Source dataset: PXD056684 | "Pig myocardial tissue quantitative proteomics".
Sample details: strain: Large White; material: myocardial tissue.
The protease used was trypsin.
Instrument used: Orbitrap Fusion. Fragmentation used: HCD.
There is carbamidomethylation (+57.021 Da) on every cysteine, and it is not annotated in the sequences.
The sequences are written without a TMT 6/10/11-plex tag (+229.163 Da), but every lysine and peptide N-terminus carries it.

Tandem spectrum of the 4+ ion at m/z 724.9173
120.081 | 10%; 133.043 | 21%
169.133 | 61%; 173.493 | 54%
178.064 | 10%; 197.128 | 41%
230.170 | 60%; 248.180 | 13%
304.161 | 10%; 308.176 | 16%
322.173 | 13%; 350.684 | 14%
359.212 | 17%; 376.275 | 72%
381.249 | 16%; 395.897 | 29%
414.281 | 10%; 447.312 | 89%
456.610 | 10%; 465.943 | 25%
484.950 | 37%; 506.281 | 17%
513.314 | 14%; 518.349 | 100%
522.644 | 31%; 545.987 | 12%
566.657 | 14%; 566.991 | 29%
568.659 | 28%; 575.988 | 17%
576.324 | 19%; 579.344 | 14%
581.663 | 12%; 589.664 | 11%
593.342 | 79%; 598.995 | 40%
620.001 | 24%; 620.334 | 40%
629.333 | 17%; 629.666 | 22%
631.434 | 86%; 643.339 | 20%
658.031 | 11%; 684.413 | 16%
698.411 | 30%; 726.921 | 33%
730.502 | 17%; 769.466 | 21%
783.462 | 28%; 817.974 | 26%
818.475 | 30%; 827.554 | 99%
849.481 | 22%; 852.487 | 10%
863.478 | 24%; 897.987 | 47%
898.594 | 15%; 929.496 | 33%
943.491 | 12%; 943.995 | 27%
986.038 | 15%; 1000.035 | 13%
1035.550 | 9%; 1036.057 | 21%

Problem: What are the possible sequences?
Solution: EFHGAGKPIGLCCIAPVLAAK, very strong

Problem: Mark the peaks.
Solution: y1 at 376.275 | y2 at 447.312 | y3 at 518.349 | y4 at 631.434 | y5 at 730.502 | y6 at 827.554 | y6^2 at 414.281 | y7 at 898.594 | b1 at 359.212 | b2 at 506.281 | b3 at 643.339 | b3^2 at 322.173 | b4^2 at 350.684 | b7^2 at 593.342 | b7^3 at 395.897 | b9^2 at 698.411 | b9^3 at 465.943 | b10^2 at 726.921 | b10^3 at 484.950 | b11^2 at 783.462 | b11^3 at 522.644 | b12^2 at 863.478 | b12^3 at 575.988 | b13^2 at 943.491 | b13^3 at 629.333 | b14^2 at 1000.035 | b15^2 at 1035.550 | PV-CO internal at 169.133 | PV internal at 197.128 | PIGL internal at 381.249 | imm. F at 120.081 | imm. C(cam) at 133.043 | tag ion at 230.170 | b12^3+i at 576.324 | b13^3+i at 629.666 | b15^2+i at 1036.057

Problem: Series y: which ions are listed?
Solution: y1, y2, y3, y4, y5, y6 and y7.

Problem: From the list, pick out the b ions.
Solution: b1, b2, b3, b4, b7, b9, b10, b11, b12, b13, b14 and b15.

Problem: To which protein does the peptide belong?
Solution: DJ-1/PfpI domain-containing protein (A0A8D0VPR7), residues 459 to 479; it is shared, with other genes numbering 9.

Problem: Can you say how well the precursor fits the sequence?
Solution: From the calculated m/z, 724.9182, an error of -1.2 ppm follows.